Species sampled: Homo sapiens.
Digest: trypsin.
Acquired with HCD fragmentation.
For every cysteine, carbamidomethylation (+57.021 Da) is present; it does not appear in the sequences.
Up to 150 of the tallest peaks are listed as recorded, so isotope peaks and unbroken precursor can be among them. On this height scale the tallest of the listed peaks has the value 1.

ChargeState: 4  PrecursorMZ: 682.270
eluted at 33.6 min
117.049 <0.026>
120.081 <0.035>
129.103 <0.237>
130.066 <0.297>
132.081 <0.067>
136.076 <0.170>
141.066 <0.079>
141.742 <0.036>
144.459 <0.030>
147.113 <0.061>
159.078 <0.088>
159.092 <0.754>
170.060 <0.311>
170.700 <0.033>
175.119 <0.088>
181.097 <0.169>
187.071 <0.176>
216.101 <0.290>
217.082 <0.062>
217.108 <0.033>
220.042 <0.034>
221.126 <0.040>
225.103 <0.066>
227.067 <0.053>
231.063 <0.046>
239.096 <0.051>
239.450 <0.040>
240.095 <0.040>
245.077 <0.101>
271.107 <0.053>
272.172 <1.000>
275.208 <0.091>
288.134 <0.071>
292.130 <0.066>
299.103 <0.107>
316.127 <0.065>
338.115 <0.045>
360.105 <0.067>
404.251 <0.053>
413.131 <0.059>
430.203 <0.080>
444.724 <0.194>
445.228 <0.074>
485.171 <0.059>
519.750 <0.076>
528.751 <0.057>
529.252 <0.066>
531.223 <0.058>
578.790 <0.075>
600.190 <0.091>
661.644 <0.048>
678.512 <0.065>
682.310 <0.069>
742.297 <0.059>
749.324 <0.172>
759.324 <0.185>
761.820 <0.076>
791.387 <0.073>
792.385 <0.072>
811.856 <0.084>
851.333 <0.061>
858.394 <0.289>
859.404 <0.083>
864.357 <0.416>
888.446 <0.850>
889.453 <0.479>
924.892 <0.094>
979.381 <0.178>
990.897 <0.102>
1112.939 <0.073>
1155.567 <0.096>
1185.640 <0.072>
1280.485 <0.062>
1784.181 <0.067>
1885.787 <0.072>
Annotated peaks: 147.113 (y1), 275.208 (y2), 404.251 (y3), 749.324 (y6), 864.357 (y7), 979.381 (y8), 761.820 (y12 2+), 990.897 (y16 2+), 1112.939 (y18 2+), 742.297 (y18 3+), 316.127 (b2), 129.103 (y1-H2O), 288.134 (a2), 360.105 (internal DED), 159.092 (imm W)
Potential peptides: {"WEGEDEDEDVKDNWDDDDDEKK": "90%"}
Modifications: none | Molecular formula: C112H156N28O52 | Bonds covered: 10 of 21 | Protein: Eukaryotic translation initiation factor 3 subunit J (EIF3J, O75822) | Residues: 39-60 | Observed mass: 2725.051 Da | Order not fixed by the main ion series: W1-E2, G3-E4, D5-E6, D7-V10, K11-W14